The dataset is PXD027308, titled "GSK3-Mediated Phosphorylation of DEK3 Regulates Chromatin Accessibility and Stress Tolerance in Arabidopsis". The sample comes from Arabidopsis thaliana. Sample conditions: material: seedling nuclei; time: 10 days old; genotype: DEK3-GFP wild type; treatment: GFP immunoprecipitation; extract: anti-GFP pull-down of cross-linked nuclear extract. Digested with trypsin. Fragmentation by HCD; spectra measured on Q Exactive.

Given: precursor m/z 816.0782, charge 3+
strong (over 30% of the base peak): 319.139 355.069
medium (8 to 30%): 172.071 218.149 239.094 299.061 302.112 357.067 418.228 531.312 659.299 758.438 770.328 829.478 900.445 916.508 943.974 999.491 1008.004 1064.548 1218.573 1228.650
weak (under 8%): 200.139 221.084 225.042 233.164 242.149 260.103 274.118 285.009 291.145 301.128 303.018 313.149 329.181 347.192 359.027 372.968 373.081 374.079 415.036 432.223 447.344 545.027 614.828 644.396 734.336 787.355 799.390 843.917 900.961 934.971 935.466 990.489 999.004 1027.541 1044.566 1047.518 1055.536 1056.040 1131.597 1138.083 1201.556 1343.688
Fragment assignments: no ion series assigned
Peptide candidates: unidentified